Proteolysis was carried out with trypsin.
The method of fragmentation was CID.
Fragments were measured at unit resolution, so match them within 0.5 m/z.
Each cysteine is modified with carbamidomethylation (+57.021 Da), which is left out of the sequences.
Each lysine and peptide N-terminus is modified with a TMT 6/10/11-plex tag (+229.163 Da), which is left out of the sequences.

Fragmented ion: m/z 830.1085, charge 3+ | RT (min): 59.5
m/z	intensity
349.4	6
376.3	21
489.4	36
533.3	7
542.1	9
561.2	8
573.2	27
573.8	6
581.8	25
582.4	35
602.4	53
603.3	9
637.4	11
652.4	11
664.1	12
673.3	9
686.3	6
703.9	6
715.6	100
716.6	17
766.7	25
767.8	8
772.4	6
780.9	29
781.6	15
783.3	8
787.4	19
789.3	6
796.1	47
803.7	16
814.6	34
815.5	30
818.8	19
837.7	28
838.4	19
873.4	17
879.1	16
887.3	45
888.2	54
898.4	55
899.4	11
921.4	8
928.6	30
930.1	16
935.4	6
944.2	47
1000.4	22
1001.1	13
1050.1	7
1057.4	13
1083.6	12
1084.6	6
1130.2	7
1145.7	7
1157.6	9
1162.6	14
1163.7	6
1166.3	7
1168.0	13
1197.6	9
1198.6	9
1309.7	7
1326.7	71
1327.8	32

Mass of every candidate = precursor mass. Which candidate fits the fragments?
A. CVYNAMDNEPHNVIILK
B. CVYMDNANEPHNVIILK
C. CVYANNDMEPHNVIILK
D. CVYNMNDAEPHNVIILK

Answer: B

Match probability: 0.99
Peak labels: 376.3 y1; 489.4 y2; 602.4 y3; 715.6 y4; 814.6 y5; 928.6 y6; 581.8 y8++; 796.1 y12++; 1050.1 y16++; 652.4 b3; 783.3 b4; 898.4 b5; 1083.6 b7; 1197.6 b8; 1326.7 b9; 664.1 b9++; 780.9 b11++; 837.7 b12++; 887.3 b13++; 944.2 b14++; 1057.4 b16++; 1145.7 y8-NH3; 637.4 y9-H2O++; 1309.7 b9-NH3; 1000.4 y15++ or b15++; 603.3 y3 isotope; 716.6 y4 isotope; 899.4 b5 isotope; 1084.6 b7 isotope; 1198.6 b8 isotope; 1327.8 b9 isotope